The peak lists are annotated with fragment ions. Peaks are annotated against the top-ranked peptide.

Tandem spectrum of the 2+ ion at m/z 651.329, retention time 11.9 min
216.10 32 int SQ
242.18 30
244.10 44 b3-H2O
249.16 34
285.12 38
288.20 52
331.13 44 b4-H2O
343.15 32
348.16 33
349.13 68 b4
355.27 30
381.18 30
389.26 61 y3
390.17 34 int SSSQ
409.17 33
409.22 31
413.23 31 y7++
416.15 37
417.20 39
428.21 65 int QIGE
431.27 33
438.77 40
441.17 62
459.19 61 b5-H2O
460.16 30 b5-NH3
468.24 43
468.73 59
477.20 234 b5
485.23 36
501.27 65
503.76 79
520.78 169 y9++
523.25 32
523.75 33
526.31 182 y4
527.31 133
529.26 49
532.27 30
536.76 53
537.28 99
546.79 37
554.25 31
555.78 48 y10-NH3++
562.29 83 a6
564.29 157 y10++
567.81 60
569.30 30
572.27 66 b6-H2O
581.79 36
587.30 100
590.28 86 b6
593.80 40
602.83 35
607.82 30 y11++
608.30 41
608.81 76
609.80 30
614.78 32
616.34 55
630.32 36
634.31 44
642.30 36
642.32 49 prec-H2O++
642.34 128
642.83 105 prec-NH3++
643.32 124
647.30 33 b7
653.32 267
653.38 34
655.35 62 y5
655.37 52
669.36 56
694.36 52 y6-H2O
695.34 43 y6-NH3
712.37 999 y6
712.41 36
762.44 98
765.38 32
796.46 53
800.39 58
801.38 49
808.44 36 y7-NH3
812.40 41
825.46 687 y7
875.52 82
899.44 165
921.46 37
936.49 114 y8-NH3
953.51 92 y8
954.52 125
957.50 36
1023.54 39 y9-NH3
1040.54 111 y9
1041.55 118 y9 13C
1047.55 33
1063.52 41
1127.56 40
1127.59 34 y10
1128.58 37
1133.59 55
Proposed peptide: SSSSQIGEHLTR
Match confidence: 99%
Mods: none
Formula: C52H88N18O21
Theoretical neutral mass: 1300.6371 Da
Matched intensity: 53%
Cleavages seen: 9 of 11
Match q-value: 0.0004
Residues the ladder does not order: L10-R12

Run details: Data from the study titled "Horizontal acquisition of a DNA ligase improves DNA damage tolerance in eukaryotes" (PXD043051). Taxon: Adineta vaga. Conditions of this sample: material: whole animal soluble protein extract. Proteins were subjected to digestion with trypsin. Spectra were acquired on timsTOF Pro.